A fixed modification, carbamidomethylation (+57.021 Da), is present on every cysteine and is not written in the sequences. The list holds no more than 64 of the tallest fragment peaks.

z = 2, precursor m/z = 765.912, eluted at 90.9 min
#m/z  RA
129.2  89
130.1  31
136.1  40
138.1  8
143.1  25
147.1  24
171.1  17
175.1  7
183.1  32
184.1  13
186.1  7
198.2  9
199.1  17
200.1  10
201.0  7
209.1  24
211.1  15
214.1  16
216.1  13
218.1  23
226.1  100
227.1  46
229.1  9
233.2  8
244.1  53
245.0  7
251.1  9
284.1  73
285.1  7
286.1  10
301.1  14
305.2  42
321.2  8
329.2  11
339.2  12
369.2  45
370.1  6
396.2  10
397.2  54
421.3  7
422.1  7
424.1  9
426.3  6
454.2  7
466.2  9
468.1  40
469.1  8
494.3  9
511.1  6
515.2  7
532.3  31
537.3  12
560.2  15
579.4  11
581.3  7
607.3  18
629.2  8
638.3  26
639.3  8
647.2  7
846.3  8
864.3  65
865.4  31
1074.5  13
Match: (+43.01)-GIDKPIPEGLYSAK (confidence 50%)
Precursor neutral mass: 1529.809 Da
Matched peaks: 136.1 = Imm-Y | 147.1 = y1 | 186.1 = a2 | 214.1 = b2 | 218.1 = y2 | 301.1 = a3 | 305.2 = y3 | 329.2 = b3 | 468.1 = y4 | 469.1 = y4 13C | 532.3 = b10^2 | 537.3 = b5-NH3 | 581.3 = y5 | 638.3 = y6 | 639.3 = y6 13C | 846.3 = y8-H2O | 864.3 = y8 | 865.4 = y8 13C | 1074.5 = y10

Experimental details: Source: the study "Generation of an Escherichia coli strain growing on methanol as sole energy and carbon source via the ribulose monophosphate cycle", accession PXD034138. Biological source: Escherichia coli. Protease used: trypsin. Instrument = Orbitrap Fusion Lumos. Expect fragment mass errors of up to 0.5 m/z.